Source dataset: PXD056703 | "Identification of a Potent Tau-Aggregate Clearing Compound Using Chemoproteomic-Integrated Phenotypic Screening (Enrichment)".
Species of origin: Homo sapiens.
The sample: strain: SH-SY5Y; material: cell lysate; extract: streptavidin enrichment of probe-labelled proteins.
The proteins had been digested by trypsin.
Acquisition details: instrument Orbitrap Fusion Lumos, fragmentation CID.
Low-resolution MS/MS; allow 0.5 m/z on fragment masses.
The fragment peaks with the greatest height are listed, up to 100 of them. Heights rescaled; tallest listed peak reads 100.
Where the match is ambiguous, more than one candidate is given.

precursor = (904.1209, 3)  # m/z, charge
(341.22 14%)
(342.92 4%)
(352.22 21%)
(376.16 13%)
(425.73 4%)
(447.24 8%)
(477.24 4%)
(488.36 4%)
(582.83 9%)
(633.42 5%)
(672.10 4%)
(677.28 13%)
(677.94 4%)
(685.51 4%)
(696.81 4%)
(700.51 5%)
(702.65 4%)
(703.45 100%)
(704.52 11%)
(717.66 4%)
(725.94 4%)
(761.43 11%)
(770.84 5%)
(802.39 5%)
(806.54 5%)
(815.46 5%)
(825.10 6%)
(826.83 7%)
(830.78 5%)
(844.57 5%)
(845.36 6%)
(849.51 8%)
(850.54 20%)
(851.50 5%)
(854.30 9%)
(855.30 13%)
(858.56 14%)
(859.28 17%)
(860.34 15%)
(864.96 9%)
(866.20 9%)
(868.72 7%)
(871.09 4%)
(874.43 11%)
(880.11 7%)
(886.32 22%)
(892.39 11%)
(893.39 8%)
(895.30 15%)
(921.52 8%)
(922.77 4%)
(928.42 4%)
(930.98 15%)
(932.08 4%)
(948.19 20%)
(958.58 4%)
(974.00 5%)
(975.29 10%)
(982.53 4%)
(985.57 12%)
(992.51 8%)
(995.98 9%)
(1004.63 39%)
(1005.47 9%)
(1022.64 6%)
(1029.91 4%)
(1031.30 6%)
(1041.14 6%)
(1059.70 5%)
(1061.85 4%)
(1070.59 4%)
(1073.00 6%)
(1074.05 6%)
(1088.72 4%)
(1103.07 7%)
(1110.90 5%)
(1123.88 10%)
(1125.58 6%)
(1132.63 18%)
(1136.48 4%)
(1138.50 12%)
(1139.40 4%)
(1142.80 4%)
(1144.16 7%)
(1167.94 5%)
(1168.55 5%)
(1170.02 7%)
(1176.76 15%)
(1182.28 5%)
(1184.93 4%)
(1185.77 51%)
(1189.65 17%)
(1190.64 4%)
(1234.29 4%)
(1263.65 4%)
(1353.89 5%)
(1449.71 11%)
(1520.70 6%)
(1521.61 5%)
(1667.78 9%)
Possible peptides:
  NLIPFDQM[Oxidation]TIEDLNEAFPETK[TMT6plex] [confident, 99%]
Modifications: oxidation on M8 and a TMT 6/10/11-plex tag on K21
Molecular formula: C118[13C]4H189N26[15N]O40S
Intensity explained: 41%
Cleavages seen: 10 of 20
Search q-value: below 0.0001
Protein: ATP synthase peripheral stalk subunit d, mitochondrial (ATP5PD, O75947)
Residues: 124-144
Protein's organism: Homo sapiens
Neutral mass: 2709.341 Da
Stretches of unproven order: N1-I3, P4-D6, Q7-M8, T9-I10, D12-L13, N14-E15, P18-T20
Ions assigned:
y1	376.16
y4	703.45
y4++	352.22
y5	850.54
y5++	425.73
y6	921.52
y8++	582.83
y10++	696.81
y11++	761.43
y13++	868.72
y18++	1185.77
b3	341.22
b6	700.51
b10	1189.65
b15++	895.30
b16++	930.98
b17++	1004.63
y4-H2O	685.51
y18-H2O++	1176.76
y4 13C	704.52
y5 13C	851.50
b10 13C	1190.64